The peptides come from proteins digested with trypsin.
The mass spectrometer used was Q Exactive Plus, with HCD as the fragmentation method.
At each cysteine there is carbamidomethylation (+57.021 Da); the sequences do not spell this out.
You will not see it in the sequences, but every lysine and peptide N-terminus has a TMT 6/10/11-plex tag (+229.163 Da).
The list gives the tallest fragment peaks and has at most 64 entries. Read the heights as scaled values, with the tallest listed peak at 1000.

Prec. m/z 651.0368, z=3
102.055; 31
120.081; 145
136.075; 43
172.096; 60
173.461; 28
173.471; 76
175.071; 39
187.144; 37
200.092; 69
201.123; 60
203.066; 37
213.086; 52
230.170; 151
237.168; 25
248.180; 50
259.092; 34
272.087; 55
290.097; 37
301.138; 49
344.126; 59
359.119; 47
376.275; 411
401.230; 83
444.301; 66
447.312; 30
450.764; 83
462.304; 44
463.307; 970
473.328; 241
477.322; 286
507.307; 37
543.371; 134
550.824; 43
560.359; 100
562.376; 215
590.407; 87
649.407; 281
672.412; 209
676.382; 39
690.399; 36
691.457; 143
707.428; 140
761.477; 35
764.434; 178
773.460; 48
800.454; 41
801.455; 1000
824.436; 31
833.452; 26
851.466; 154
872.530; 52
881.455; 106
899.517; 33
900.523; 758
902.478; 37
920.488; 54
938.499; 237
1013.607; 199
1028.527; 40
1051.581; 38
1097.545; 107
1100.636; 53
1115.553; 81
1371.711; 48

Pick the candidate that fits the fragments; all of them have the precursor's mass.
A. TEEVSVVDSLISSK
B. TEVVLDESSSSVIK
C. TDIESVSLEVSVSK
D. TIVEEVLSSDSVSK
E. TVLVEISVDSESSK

Answer: D
Ion types: b and y; matched: 2 for A, 1 for B, 4 for C, 15 for D and 4 for E.

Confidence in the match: 99%
Matched peaks: 376.275 -> y1+ +K, 463.307 -> y2+ +S, 562.376 -> y3+ +V, 649.407 -> y4+ +S, 764.434 -> y5+ +D, 851.466 -> y6+ +S, 938.499 -> y7+ +S, 1051.581 -> y8+ +L, 444.301 -> b2+ +TI, 543.371 -> b3+ +V, 672.412 -> b4+ +E, 801.455 -> b5+ +E, 900.523 -> b6+ +V, 1013.607 -> b7+ +L, 1100.636 -> b8+ +S, 833.452 -> y6-H2O+, 920.488 -> y7-H2O+, 1371.711 -> b11-H2O+, 773.460 -> a5+, 872.530 -> a6+, 175.071 -> SS internal, 201.123 -> LS internal, 203.066 -> SD internal, 259.092 -> EE internal, 272.087 -> SSD-H2O internal, 290.097 -> SSD internal, 102.055 -> immonium E, 230.170 -> whole tag